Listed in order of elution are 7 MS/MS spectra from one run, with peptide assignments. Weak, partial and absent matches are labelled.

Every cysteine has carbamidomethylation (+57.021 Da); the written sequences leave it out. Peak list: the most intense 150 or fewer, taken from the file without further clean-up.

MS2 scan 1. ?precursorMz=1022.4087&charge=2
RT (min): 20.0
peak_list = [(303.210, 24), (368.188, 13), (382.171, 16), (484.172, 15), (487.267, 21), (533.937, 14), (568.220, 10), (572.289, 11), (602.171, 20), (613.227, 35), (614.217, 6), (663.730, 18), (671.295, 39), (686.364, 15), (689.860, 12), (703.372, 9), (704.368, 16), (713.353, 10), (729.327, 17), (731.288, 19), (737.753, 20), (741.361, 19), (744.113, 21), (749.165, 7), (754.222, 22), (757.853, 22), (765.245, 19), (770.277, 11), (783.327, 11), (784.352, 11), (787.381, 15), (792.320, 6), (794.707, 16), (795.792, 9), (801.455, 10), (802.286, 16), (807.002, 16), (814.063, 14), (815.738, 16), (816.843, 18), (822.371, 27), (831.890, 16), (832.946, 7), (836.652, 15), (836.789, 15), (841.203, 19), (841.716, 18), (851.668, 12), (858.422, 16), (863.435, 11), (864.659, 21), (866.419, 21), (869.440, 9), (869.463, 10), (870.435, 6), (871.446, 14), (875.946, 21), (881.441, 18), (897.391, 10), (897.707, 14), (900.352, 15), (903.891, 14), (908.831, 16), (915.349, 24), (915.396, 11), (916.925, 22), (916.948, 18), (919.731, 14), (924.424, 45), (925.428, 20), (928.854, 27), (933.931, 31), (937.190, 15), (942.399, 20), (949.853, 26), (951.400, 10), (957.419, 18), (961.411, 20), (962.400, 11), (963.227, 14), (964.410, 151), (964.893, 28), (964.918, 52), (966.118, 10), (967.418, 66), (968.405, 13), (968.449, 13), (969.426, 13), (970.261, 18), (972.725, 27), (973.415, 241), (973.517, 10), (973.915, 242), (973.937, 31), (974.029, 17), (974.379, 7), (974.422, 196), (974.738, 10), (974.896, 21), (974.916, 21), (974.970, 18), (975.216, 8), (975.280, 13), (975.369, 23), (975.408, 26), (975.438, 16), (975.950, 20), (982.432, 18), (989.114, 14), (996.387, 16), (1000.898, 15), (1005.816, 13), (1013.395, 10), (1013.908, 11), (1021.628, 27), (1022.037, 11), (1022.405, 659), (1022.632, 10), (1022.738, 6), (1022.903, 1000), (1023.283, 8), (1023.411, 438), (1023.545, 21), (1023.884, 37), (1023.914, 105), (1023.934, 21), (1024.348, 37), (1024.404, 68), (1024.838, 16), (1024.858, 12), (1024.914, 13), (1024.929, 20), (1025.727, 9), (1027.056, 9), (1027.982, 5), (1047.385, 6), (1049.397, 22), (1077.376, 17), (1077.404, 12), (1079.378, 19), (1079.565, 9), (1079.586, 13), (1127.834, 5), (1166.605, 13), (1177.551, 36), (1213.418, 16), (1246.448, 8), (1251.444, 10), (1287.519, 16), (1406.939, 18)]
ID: unknown

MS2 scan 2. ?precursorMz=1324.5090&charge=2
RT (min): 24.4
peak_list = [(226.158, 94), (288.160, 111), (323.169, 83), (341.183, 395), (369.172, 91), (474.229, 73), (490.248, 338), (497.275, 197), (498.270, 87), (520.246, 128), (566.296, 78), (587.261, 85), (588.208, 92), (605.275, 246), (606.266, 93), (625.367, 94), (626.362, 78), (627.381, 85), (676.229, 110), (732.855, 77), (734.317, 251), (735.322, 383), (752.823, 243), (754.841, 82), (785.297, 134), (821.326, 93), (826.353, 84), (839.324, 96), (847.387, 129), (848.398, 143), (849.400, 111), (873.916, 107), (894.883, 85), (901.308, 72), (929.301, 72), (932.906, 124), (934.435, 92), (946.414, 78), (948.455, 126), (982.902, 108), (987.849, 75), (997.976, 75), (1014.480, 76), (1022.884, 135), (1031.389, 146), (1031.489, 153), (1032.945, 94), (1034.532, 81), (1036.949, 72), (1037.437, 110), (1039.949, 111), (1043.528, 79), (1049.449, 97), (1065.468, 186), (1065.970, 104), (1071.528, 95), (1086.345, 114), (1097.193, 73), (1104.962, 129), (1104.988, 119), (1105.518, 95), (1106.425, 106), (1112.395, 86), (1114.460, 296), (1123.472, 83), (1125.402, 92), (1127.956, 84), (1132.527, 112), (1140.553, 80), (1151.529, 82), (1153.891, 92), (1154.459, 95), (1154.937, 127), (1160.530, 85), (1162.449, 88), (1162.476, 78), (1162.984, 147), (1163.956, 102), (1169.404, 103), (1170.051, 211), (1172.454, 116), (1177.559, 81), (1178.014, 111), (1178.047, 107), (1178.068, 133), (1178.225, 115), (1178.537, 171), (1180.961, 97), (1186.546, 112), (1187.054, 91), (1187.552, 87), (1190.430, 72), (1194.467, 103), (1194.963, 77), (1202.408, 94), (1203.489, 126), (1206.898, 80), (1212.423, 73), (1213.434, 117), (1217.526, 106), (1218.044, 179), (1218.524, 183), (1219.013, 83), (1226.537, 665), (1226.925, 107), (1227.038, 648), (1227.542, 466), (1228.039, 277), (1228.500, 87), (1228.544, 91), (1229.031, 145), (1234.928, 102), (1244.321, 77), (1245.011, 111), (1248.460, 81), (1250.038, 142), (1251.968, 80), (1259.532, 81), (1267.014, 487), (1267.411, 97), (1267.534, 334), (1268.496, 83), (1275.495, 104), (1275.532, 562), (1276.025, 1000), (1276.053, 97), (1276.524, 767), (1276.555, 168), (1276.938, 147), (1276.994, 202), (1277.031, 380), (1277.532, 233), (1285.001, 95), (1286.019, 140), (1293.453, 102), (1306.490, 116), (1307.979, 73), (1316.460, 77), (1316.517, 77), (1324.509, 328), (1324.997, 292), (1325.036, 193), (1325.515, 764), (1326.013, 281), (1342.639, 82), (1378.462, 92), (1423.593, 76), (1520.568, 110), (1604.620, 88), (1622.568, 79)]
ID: KPDGVKESTES[Phospho]S[Phospho]NT[Phospho]TIEDEDVK 0.55; else KPDGVKES[Phospho]TES[Phospho]SNT[Phospho]TIEDEDVK 0.05
Localization is not certain.
Peak annotations, assuming the first: 490.248 y(4)+, 605.275 y(5)+ +D, 734.317 y(6)+ +E, 948.455 y(8)+ +TI, 226.158 b(2)+ +KP, 341.183 b(3)+ +D, 497.275 b(5)+ +GV, 625.367 b(6)+ +K, 1071.528 b(10)+, 901.308 b(15)++, 587.261 y(5)-H2O+, 1031.489 y(9)-H3PO4+, 1251.968 y(21)-NH3++, 323.169 b(3)-H2O+, 1140.553 b(11)-H3PO4+, 1275.532 prec-H3PO4++, 1276.025 prec-H3PO4++ iso1, 1276.524 prec-H3PO4++ iso2

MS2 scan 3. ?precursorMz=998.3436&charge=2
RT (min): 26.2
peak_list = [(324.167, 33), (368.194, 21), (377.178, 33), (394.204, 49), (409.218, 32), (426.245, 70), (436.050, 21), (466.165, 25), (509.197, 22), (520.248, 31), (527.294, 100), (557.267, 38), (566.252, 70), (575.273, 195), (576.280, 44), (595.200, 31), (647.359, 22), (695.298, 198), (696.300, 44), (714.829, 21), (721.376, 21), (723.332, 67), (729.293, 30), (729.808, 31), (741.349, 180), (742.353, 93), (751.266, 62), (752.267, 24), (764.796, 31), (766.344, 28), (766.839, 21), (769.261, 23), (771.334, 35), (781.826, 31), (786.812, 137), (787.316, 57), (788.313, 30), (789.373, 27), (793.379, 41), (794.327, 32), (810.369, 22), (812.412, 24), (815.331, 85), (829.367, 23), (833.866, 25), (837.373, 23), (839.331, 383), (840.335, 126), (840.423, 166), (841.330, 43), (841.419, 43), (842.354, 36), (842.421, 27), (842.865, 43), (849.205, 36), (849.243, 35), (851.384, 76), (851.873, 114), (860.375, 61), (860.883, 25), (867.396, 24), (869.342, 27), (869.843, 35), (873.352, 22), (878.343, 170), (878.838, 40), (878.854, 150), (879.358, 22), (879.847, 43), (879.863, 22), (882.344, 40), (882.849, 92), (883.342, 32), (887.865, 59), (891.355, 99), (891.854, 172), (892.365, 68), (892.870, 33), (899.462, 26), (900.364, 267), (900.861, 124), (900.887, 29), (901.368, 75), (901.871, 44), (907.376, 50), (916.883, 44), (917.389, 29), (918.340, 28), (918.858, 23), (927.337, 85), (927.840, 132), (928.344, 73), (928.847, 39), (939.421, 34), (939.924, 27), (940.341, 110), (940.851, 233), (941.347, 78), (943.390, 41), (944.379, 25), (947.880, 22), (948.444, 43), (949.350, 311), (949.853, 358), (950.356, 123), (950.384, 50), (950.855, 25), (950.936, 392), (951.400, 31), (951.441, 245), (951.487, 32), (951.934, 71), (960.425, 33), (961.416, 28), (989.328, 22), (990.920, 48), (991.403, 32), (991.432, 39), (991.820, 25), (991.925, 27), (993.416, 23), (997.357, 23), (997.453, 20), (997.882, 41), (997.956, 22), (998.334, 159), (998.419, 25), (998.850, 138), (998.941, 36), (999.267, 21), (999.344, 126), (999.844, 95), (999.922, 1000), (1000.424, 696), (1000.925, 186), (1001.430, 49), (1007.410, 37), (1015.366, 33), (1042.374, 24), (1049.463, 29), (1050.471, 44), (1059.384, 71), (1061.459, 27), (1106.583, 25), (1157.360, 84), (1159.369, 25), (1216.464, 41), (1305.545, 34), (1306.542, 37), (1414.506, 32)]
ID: TS[Phospho]SKES[Phospho]S[Phospho]PIPS[Phospho]PTSDR 0.50; else T[Phospho]SSKES[Phospho]S[Phospho]PIPS[Phospho]PTSDR 0.20; else TSS[Phospho]KES[Phospho]S[Phospho]PIPS[Phospho]PTSDR 0.05; else T[Phospho]SS[Phospho]KESS[Phospho]PIPS[Phospho]PTSDR 0.05
Localization is not certain.
Peak annotations, assuming the first: 377.178 y(3)+ +SDR, 575.273 y(5)+ +PT, 839.331 y(7)+ +PS[Phospho], 1049.463 y(9)+ +PI, 1216.464 y(10)+ +S[Phospho], 1157.360 b(9)+, 557.267 y(5)-H2O+, 741.349 y(7)-H3PO4+, 951.487 y(9)-H3PO4+, 815.331 y(14)-H3PO4++, 466.165 b(4)-H2O+, 849.243 b(7)-H3PO4+, 1059.384 b(9)-H3PO4+, 949.350 prec-H3PO4++, 989.328 prec-H2O++, 576.280 y(5)+ iso1, 742.353 y(7)-H3PO4+ iso1, 840.335 y(7)+ iso1, 949.853 prec-H3PO4++ iso1, 950.356 prec-H3PO4++ iso2, 950.855 prec-H3PO4++ iso3

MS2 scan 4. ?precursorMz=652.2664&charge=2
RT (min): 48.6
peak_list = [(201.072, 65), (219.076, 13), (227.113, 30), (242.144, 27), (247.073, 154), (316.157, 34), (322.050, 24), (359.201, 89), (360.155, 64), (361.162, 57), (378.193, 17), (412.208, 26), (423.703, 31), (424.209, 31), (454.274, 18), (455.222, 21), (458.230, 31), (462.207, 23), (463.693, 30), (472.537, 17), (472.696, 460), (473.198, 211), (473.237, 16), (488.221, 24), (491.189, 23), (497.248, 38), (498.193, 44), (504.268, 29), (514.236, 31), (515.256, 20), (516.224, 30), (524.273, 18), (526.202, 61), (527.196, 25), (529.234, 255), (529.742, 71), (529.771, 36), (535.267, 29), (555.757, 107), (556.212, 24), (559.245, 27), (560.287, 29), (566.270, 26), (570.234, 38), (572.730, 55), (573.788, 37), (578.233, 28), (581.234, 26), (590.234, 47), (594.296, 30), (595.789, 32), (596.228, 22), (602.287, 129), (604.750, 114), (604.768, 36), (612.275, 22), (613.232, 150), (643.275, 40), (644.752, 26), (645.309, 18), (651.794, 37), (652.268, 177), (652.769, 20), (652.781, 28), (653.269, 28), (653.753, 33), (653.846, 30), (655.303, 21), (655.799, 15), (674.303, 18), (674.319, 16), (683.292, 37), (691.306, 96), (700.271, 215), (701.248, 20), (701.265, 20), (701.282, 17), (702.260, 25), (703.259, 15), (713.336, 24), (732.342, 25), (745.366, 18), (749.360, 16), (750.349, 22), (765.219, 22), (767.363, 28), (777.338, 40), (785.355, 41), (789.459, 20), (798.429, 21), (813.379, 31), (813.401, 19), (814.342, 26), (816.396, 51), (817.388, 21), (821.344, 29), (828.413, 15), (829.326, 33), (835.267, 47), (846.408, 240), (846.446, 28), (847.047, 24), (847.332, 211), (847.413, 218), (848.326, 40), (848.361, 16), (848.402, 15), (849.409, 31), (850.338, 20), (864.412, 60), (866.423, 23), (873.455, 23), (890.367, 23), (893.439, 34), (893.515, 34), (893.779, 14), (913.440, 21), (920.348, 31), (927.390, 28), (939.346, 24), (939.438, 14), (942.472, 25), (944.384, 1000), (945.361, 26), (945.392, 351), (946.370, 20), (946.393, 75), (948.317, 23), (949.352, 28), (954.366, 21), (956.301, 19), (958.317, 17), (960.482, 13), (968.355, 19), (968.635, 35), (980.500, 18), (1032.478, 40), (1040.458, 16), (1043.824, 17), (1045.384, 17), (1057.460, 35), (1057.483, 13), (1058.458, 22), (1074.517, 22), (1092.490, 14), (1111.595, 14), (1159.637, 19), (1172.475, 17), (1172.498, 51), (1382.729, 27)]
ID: MDLPFSSS[Phospho]PSR 0.95
Peak annotations: 359.201 y(3)+ +PSR, 526.202 y(4)+ +S[Phospho], 613.232 y(5)+ +S, 700.271 y(6)+ +S, 847.332 y(7)+ +F, 944.384 y(8)+ +P, 472.696 y(8)++, 1057.460 y(9)+ +L, 529.234 y(9)++, 1172.498 y(10)+ +D, 247.073 b(2)+ +MD, 360.155 b(3)+ +L, 691.306 b(6)+ +PFS, 945.361 b(8)+ +SS[Phospho], 515.256 y(5)-H3PO4+, 602.287 y(6)-H3PO4+, 749.360 y(7)-H3PO4+, 829.326 y(7)-H2O+, 846.408 y(8)-H3PO4+, 423.703 y(8)-H3PO4++, 463.693 y(8)-H2O++, 1040.458 y(9)-NH3+, 1074.517 y(10)-H3PO4+, 578.233 y(10)-NH3++, 219.076 a(2)+, 643.275 prec-H2O++, 652.268 prec++, 473.237 DLPF internal, 473.198 y(8)++ iso1, 652.769 prec++ iso1, 653.269 prec++ iso2, 945.392 y(8)+ iso1, 946.370 b(8)+ iso1, 946.393 y(8)+ iso2, 1058.458 y(9)+ iso1

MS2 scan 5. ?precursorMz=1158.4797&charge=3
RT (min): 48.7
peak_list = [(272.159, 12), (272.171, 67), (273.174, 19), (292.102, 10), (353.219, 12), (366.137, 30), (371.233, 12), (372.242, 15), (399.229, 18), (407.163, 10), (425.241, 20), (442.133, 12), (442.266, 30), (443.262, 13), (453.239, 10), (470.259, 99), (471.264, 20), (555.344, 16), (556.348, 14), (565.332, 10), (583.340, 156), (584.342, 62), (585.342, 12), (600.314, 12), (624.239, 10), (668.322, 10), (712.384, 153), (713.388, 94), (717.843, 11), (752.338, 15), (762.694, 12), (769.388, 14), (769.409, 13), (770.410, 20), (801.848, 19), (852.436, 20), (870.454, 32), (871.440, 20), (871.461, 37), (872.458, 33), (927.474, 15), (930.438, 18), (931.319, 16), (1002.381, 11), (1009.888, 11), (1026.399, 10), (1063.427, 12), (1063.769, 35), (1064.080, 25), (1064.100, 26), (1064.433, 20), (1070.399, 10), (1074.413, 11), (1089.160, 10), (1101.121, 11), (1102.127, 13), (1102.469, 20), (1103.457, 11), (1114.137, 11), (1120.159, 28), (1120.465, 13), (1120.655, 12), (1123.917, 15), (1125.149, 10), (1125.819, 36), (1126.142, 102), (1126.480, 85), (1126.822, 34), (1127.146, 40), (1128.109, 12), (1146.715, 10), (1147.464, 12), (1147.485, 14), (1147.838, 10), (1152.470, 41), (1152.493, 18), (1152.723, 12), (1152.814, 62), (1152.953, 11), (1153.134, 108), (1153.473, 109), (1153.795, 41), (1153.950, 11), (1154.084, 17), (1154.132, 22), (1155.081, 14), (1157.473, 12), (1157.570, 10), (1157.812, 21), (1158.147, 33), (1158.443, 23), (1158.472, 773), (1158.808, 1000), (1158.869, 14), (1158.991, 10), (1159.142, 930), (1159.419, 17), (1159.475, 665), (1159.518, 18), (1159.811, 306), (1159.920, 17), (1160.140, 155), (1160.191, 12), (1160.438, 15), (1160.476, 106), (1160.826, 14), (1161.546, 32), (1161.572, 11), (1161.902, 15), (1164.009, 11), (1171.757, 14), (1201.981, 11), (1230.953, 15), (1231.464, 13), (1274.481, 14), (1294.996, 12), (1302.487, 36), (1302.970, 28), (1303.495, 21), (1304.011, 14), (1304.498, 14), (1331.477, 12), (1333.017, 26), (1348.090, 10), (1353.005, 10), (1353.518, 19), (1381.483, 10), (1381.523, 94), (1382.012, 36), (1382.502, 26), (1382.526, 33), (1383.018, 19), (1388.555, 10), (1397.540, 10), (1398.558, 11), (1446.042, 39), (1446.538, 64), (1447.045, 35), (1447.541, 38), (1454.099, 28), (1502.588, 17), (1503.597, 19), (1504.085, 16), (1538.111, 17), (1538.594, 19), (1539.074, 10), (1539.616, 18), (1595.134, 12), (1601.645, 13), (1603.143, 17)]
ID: N[Deamidated]GILAIEGTGS[Phospho]DVDDDMSGDEKQDNESNVDPR 0.90
Peak annotations: 272.171 y(2)+ +PR, 600.314 y(5)+ +NVD, 930.438 y(8)+ +NES, 801.848 y(14)++, 1302.487 y(23)++, 1353.005 y(24)++ +T, 1381.523 y(25)++ +G, 1446.042 y(26)++ +E, 1502.588 y(27)++ +I, 1538.111 y(28)++ +A, 1063.427 y(29)+++ +L, 1101.121 y(30)+++ +I, 399.229 b(4)+, 470.259 b(5)+ +A, 583.340 b(6)+ +I, 712.384 b(7)+ +E, 769.409 b(8)+ +G, 870.454 b(9)+ +T, 927.474 b(10)+ +G, 1601.645 b(30)++, 1074.413 y(19)-H2O++, 453.239 b(5)-NH3+, 565.332 b(6)-H2O+, 852.436 b(9)-H2O+, 1388.555 b(27)-H3PO4++, 442.266 a(5)+, 1125.819 prec-H3PO4+++, 1152.470 prec-H2O+++, 1158.472 prec+++, 273.174 y(2)+ iso1, 471.264 b(5)+ iso1, 584.342 b(6)+ iso1, 585.342 b(6)+ iso2, 713.388 b(7)+ iso1, 1063.769 y(29)+++ iso1, 1064.100 y(29)+++ iso2, 1064.433 y(29)+++ iso3, 1152.814 prec-H2O+++ iso1, 1158.808 prec+++ iso1, 1159.142 prec+++ iso2, 1159.475 prec+++ iso3, 1353.518 y(24)++ iso1, 1446.538 y(26)++ iso1, 1447.045 y(26)++ iso2, 1447.541 y(26)++ iso3

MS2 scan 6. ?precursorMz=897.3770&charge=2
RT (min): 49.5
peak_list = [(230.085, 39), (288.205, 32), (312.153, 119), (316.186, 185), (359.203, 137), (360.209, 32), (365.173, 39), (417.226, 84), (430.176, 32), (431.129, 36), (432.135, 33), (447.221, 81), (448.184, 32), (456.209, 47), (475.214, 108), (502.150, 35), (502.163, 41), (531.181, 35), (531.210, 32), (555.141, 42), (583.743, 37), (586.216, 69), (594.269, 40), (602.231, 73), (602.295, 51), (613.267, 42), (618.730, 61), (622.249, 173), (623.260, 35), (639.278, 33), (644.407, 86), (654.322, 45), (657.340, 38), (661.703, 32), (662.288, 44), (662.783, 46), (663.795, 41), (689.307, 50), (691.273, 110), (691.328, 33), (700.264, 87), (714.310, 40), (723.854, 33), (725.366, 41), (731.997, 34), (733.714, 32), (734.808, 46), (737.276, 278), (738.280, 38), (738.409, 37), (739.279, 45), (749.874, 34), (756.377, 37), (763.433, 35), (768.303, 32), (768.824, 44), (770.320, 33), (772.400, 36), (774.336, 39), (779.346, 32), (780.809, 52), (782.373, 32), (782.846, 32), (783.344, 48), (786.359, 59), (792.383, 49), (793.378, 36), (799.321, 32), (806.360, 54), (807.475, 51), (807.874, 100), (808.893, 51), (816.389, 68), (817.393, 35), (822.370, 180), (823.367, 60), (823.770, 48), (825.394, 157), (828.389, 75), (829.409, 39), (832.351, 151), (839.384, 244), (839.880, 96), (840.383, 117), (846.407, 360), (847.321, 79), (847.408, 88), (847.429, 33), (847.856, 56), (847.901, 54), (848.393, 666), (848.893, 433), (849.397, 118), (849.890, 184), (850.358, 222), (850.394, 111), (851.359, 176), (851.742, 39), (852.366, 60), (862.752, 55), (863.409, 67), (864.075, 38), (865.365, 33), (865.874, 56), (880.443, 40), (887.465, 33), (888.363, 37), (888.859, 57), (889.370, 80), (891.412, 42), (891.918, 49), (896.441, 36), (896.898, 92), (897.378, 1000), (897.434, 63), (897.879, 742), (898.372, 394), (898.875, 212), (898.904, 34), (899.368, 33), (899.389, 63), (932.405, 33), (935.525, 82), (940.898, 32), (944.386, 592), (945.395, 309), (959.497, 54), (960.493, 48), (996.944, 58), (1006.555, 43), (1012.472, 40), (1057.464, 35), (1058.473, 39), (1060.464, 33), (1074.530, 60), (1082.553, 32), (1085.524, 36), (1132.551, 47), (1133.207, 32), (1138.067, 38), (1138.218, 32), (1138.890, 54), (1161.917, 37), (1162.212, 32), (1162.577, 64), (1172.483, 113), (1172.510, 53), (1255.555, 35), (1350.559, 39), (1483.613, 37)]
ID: PVDYM[Oxidation]DLPFSSS[Phospho]PSR 0.85; else PVDYM[Oxidation]DLPFS[Phospho]SSPSR 0.05; else PVDYM[Oxidation]DLPFSS[Phospho]SPSR 0.05
Localization is not certain.
Peak annotations, assuming the first: 359.203 y(3)+ +PSR, 700.264 y(6)+ +SSS[Phospho], 847.321 y(7)+ +F, 944.386 y(8)+ +P, 1057.464 y(9)+ +L, 1172.510 y(10)+ +D, 799.321 y(13)++ +DYM[Oxidation], 312.153 b(3)+ +PVD, 475.214 b(4)+ +Y, 622.249 b(5)+ +M[Oxidation], 737.276 b(6)+ +D, 850.358 b(7)+ +L, 602.295 y(6)-H3PO4+, 846.407 y(8)-H3PO4+, 959.497 y(9)-H3PO4+, 1074.530 y(10)-H3PO4+, 786.359 b(7)-CH4SO+, 832.351 b(7)-H2O+, 447.221 a(4)+, 822.370 a(7)+, 848.393 prec-H3PO4++, 888.363 prec-H2O++, 888.859 prec-NH3++, 360.209 y(3)+ iso1, 738.280 b(6)+ iso1, 823.367 a(7)+ iso1, 847.408 y(8)-H3PO4+ iso1, 848.893 prec-H3PO4++ iso1, 849.397 prec-H3PO4++ iso2, 851.359 b(7)+ iso1, 852.366 b(7)+ iso2, 945.395 y(8)+ iso1, 960.493 y(9)-H3PO4+ iso1, 1058.473 y(9)+ iso1

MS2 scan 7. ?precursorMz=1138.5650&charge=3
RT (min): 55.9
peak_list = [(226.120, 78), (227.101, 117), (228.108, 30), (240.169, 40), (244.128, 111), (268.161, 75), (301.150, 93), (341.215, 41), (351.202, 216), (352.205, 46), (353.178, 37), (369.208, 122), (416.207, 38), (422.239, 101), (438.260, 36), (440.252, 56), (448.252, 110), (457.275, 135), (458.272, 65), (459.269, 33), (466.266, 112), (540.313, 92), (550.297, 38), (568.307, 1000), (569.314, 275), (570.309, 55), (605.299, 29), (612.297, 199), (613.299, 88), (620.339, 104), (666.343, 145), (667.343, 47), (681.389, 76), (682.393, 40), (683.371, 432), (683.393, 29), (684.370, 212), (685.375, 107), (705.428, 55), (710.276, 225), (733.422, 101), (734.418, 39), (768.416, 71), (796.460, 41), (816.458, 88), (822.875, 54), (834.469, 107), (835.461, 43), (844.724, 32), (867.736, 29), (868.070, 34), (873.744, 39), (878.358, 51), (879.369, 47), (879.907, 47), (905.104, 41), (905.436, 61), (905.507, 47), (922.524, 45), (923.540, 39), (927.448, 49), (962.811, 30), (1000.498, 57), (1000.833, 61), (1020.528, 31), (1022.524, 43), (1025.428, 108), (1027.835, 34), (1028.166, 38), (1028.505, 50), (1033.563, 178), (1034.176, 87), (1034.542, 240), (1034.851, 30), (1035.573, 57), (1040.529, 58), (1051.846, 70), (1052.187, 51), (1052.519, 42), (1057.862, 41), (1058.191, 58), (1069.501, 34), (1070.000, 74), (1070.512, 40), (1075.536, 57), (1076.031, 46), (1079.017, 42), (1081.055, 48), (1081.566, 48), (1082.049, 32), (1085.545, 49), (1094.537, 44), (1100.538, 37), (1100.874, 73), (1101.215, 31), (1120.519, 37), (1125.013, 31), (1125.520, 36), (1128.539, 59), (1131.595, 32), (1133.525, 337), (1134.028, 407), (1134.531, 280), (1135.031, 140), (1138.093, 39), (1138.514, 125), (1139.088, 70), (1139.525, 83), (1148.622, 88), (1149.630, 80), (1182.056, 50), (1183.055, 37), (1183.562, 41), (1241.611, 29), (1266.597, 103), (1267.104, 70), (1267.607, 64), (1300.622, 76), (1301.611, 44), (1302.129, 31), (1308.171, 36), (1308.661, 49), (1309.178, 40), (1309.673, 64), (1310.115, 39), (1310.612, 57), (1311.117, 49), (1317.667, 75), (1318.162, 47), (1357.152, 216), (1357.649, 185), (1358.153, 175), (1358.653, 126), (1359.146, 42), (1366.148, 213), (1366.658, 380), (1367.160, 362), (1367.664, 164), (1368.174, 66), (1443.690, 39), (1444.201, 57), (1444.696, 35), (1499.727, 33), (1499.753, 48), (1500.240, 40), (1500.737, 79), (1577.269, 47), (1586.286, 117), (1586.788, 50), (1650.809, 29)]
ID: S[Phospho]PASSSLPAFLPTTHSPPGPQQPPASLPGLTAQP 0.45; else SPASS[Phospho]SLPAFLPTTHSPPGPQQPPASLPGLTAQP 0.20; else SPASSS[Phospho]LPAFLPTTHSPPGPQQPPASLPGLTAQP 0.15; else SPAS[Phospho]SSLPAFLPTTHSPPGPQQPPASLPGLTAQP 0.10
Localization is not certain.
Peak annotations, assuming the first: 244.128 y(2)+ +QP, 416.207 y(4)+ +TA, 683.371 y(7)+ +PGL, 796.460 y(8)+ +L, 1148.622 y(12)+, 710.276 b(7)+, 878.358 b(9)+ +PA, 1025.428 b(10)+ +F, 879.907 b(17)++, 1069.501 b(21)++, 1133.525 b(22)++ +Q, 1182.056 b(23)++ +P, 1366.148 b(27)++, 1499.727 b(30)++ +PGL, 227.101 y(2)-NH3+, 568.307 y(6)-H2O+, 666.343 y(7)-NH3+, 1033.563 y(11)-H2O+, 1034.542 y(11)-NH3+, 1131.595 y(12)-NH3+, 1081.055 y(22)-H2O++, 612.297 b(7)-H3PO4+, 927.448 b(10)-H3PO4+, 1040.529 b(11)-H3PO4+, 1120.519 b(11)-H2O+, 1020.528 b(21)-H3PO4++, 1125.013 b(22)-NH3++, 1300.622 b(26)-H2O++, 1357.152 b(27)-H2O++, 1577.269 b(32)-NH3++, 301.150 TAQ internal, 353.178 PPAS internal, 369.208 SLPA internal, 440.252 PGLTA internal, 466.266 PPASL internal, 605.299 PPGPQQ internal, 569.314 y(6)-H2O+ iso1, 613.299 b(7)-H3PO4+ iso1, 667.343 y(7)-NH3+ iso1, 684.370 y(7)+ iso1, 685.375 y(7)+ iso2, 879.369 b(9)+ iso1, 1070.000 b(21)++ iso1, 1081.566 y(22)-H2O++ iso1, 1125.520 b(22)-NH3++ iso1, 1134.028 b(22)++ iso1, 1134.531 b(22)++ iso2, 1135.031 b(22)++ iso3, 1149.630 y(12)+ iso1, 1357.649 b(27)-H2O++ iso1, 1358.153 b(27)-H2O++ iso2, 1358.653 b(27)-H2O++ iso3, 1366.658 b(27)++ iso1, 1367.160 b(27)++ iso2, 1367.664 b(27)++ iso3, 1500.240 b(30)++ iso1, 1500.737 b(30)++ iso2

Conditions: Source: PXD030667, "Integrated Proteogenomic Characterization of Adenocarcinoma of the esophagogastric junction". The origin of the sample is Homo sapiens. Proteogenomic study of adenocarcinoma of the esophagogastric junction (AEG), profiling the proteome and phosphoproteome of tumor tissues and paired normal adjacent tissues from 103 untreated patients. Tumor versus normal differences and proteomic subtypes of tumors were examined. Protease for the digest: trypsin. The mass spectrometer was autoflex.